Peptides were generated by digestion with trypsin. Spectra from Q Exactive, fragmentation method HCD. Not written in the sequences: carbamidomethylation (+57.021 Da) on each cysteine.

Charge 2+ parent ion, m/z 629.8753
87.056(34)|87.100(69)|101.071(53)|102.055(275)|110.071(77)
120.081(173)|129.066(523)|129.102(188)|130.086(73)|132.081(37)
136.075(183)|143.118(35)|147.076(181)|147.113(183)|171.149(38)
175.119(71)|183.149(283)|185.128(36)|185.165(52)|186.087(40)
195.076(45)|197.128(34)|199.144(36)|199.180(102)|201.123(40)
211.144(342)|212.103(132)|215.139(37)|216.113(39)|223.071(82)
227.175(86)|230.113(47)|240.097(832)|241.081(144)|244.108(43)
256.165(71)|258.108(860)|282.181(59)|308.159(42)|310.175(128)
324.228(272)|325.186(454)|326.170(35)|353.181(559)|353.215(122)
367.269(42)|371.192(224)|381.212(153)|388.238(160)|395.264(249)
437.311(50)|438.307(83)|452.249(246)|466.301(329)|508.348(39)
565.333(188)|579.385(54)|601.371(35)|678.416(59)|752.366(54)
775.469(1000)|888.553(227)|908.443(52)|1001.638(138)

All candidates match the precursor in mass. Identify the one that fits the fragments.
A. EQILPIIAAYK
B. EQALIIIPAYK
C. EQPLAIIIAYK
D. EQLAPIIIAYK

Selected: A, EQILPIIAAYK. Matched ions (b and y): 12 for A, 5 for B, 5 for C and 7 for D.

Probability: 0.99
Annotated peaks: {"y(1)": 147.11, "y(2)": 310.18, "y(3)": 381.21, "y(4)": 452.25, "y(5)": 565.33, "y(6)": 678.42, "y(7)": 775.47, "y(7)^2": 388.24, "y(8)": 888.55, "y(9)": 1001.64, "b(2)": 258.11, "b(3)": 371.19, "y(1)-H2O": 129.10, "y(1)-NH3": 130.09, "b(2)-H2O": 240.10, "b(2)-NH3": 241.08, "b(3)-H2O": 353.18, "a(1)": 102.06, "a(2)": 230.11, "int(LP-CO)": 183.15, "int(IA)": 185.13, "int(IL-CO)": 199.18, "int(LP)": 211.14, "int(IL)": 227.18, "int(IAA)": 256.17, "int(ILP)": 324.23, "int(PIIA)": 395.26, "int(ILPI)": 437.31, "int(PIIAA)": 466.30, "Q immonium": 101.07, "Y immonium": 136.08}